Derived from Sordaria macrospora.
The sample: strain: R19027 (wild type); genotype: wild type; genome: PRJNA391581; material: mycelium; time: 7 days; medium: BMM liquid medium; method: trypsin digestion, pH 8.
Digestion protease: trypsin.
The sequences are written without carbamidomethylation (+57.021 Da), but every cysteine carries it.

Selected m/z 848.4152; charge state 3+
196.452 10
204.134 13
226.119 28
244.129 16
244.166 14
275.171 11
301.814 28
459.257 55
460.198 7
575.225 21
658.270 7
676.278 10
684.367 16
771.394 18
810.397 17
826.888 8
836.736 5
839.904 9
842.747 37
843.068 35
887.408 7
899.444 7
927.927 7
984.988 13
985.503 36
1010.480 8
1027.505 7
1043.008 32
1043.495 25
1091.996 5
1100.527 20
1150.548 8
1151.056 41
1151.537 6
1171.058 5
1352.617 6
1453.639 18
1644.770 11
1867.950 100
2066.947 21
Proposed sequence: DKTDDTPGPRPAQHQQSPQPSAGK
Conf.: 0.90
Monoisotopic mass: 2542.2160 Da
Mass error: +3.0 ppm
Matched intensity: 60%
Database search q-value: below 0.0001
Source protein: SPRY domain-containing protein (SMACR_00196, A0A8S9A6K9)
Protein positions: 7-30
Measured neutral mass: 2542.224 Da
Ions assigned: 1867.950 y18, 459.257 y5, 842.747 precursor-NH3³⁺, 1043.008 b19²⁺, 226.119 b2-H2O, 575.225 b5, 2066.947 b19-H2O, 771.394 y8, 244.129 b2, 684.367 y7, 204.134 y2, 984.988 y19²⁺, 275.171 y3, 1644.770 b15, 676.278 b6, 1010.480 y10-NH3, 1150.548 y22²⁺, 460.198 b4, 658.270 b6-H2O, 899.444 y9, 1027.505 y10